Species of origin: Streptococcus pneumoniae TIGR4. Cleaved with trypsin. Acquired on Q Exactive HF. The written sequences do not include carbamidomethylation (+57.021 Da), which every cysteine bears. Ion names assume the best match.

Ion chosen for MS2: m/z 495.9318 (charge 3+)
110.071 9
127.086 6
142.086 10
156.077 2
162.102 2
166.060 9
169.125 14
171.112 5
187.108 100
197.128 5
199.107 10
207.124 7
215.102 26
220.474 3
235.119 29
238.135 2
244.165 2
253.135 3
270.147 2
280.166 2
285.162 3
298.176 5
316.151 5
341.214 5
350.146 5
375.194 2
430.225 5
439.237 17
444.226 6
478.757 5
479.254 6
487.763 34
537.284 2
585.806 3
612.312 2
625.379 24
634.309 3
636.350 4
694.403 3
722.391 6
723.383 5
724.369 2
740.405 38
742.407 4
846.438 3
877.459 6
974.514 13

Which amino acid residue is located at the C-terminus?
Lysine (K)

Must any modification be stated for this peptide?
Yes, the peptide bears deamidation on N8.

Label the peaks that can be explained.
187.108 a2+, 740.405 y7+, 487.763 y9++, 235.119 internal PH, 215.102 b2+, 625.379 y6+, 439.237 y8++, 974.514 y9+, 199.107 internal TP, 110.071 imm H, 207.124 internal PH-CO, 877.459 y8+, 479.254 y9-NH3++, 341.214 y3+, 171.112 y3++, 316.151 b3+, 723.383 y7-NH3+, 298.176 internal VTP, 350.146 internal PHN(+0.98), 197.128 internal PV, 636.350 y12++, 634.309 internal PHN(+0.98)GAR, 280.166 internal VTP-H2O, 244.165 y2+

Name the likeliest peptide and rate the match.
DVTPVPHN(+0.98)GARPPK 0.99